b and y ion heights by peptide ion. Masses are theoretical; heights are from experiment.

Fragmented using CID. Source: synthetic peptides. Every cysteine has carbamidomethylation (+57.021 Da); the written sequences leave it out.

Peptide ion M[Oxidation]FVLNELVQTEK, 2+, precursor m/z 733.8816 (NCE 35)
m/z 276.155, Int. 3 = y2
m/z 295.111, Int. 26 = b2
m/z 359.211, Int. 1 = y6²⁺
m/z 377.203, Int. 19 = y3
m/z 394.180, Int. 67 = b3
m/z 505.262, Int. 35 = y4
m/z 507.264, Int. 13 = b4
m/z 586.830, Int. 2 = y10²⁺
m/z 604.330, Int. 35 = y5
m/z 621.307, Int. 6 = b5
m/z 717.414, Int. 26 = y6
m/z 750.349, Int. 7 = b6
m/z 846.457, Int. 32 = y7
m/z 863.433, Int. 8 = b7
m/z 960.500, Int. 69 = y8
m/z 962.502, Int. 17 = b8
m/z 1073.584, Int. 100 = y9
m/z 1090.560, Int. 10 = b9
m/z 1172.652, Int. 36 = y10
m/z 1191.608, Int. 3 = b10
m/z 1319.721, Int. 2 = y11
m/z 1320.650, Int. 4 = b11

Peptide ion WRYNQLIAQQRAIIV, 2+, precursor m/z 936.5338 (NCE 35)
m/z 343.188, Int. 12 = b2
m/z 449.777, Int. 12 = y8²⁺
m/z 506.251, Int. 4 = b3
m/z 523.283, Int. 4 = b8²⁺
m/z 571.393, Int. 12 = y5
m/z 587.312, Int. 8 = b9²⁺
m/z 620.294, Int. 12 = b4
m/z 651.341, Int. 15 = b10²⁺
m/z 699.451, Int. 31 = y6
m/z 729.392, Int. 65 = b11²⁺
m/z 748.353, Int. 35 = b5
m/z 764.910, Int. 23 = b12²⁺
m/z 765.444, Int. 12 = y13²⁺
m/z 821.452, Int. 73 = b13²⁺
m/z 827.510, Int. 27 = y7
m/z 843.494, Int. 12 = y14²⁺
m/z 861.437, Int. 27 = b6
m/z 877.994, Int. 100 = b14²⁺
m/z 898.547, Int. 65 = y8
m/z 974.521, Int. 62 = b7
m/z 1011.631, Int. 42 = y9
m/z 1045.558, Int. 31 = b8
m/z 1124.715, Int. 23 = y10
m/z 1173.616, Int. 31 = b9
m/z 1252.774, Int. 15 = y11
m/z 1301.675, Int. 15 = b10
m/z 1366.817, Int. 19 = y12
m/z 1529.880, Int. 50 = y13

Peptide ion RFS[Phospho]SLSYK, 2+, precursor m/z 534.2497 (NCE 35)
m/z 299.166, Int. 1 = y5²⁺
m/z 304.177, Int. 57 = b2
m/z 310.176, Int. 46 = y2
m/z 336.149, Int. 2 = b5²⁺
m/z 379.665, Int. 11 = b6²⁺
m/z 382.665, Int. 1 = y6²⁺
m/z 397.208, Int. 100 = y3
m/z 456.199, Int. 2 = y7²⁺
m/z 461.197, Int. 8 = b7²⁺
m/z 471.175, Int. 6 = b3
m/z 510.292, Int. 20 = y4
m/z 558.207, Int. 2 = b4
m/z 597.324, Int. 99 = y5
m/z 671.291, Int. 39 = b5
m/z 758.323, Int. 10 = b6
m/z 764.323, Int. 28 = y6
m/z 911.391, Int. 6 = y7
m/z 921.387, Int. 20 = b7

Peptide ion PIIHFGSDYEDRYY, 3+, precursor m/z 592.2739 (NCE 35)
m/z 182.081, Int. 2 = y1
m/z 211.144, Int. 6 = b2
m/z 231.147, Int. 2 = b4²⁺
m/z 251.126, Int. 10 = y3²⁺
m/z 304.681, Int. 4 = b5²⁺
m/z 308.640, Int. 1 = y4²⁺
m/z 324.228, Int. 3 = b3
m/z 333.192, Int. 6 = b6²⁺
m/z 345.145, Int. 2 = y2
m/z 373.161, Int. 2 = y5²⁺
m/z 376.708, Int. 5 = b7²⁺
m/z 434.222, Int. 96 = b8²⁺
m/z 454.693, Int. 9 = y6²⁺
m/z 461.287, Int. 23 = b4
m/z 501.246, Int. 77 = y3
m/z 512.206, Int. 3 = y7²⁺
m/z 515.753, Int. 18 = b9²⁺
m/z 555.722, Int. 3 = y8²⁺
m/z 580.275, Int. 14 = b10²⁺
m/z 608.355, Int. 7 = b5
m/z 616.273, Int. 100 = y4
m/z 637.788, Int. 25 = b11²⁺
m/z 657.767, Int. 25 = y10²⁺
m/z 665.377, Int. 6 = b6
m/z 715.839, Int. 8 = b12²⁺
m/z 726.297, Int. 15 = y11²⁺
m/z 745.315, Int. 83 = y5
m/z 752.409, Int. 10 = b7
m/z 782.839, Int. 84 = y12²⁺
m/z 797.370, Int. 17 = b13²⁺
m/z 839.381, Int. 28 = y13²⁺
m/z 867.436, Int. 43 = b8
m/z 908.378, Int. 28 = y6
m/z 1023.405, Int. 8 = y7
m/z 1030.499, Int. 16 = b9
m/z 1110.438, Int. 6 = y8
m/z 1159.542, Int. 2 = b10
m/z 1167.459, Int. 8 = y9
m/z 1274.569, Int. 1 = b11
m/z 1314.527, Int. 5 = y10

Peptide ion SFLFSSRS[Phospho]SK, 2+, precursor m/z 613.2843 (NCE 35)
m/z 234.145, Int. 17 = y2
m/z 235.108, Int. 70 = b2
m/z 322.642, Int. 16 = y5²⁺
m/z 348.192, Int. 70 = b3
m/z 366.158, Int. 11 = y6²⁺
m/z 401.143, Int. 19 = y3
m/z 413.216, Int. 17 = b7²⁺
m/z 439.692, Int. 47 = y7²⁺
m/z 495.260, Int. 36 = b4
m/z 496.716, Int. 100 = b8²⁺
m/z 540.232, Int. 22 = b9²⁺
m/z 557.244, Int. 74 = y4
m/z 569.768, Int. 40 = y9²⁺
m/z 582.292, Int. 36 = b5
m/z 644.276, Int. 23 = y5
m/z 669.324, Int. 6 = b6
m/z 731.308, Int. 70 = y6
m/z 825.425, Int. 35 = b7
m/z 878.377, Int. 56 = y7
m/z 991.461, Int. 17 = y8
m/z 992.424, Int. 40 = b8
m/z 1079.456, Int. 17 = b9

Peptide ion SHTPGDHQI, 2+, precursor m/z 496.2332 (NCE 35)
m/z 225.098, Int. 67 = b2
m/z 260.160, Int. 6 = y2
m/z 326.146, Int. 57 = b3
m/z 366.657, Int. 3 = b7²⁺
m/z 397.219, Int. 7 = y3
m/z 423.199, Int. 2 = b4
m/z 430.686, Int. 60 = b8²⁺
m/z 452.717, Int. 3 = y8²⁺
m/z 569.268, Int. 3 = y5
m/z 595.247, Int. 3 = b6
m/z 666.321, Int. 100 = y6
m/z 732.306, Int. 9 = b7
m/z 767.368, Int. 57 = y7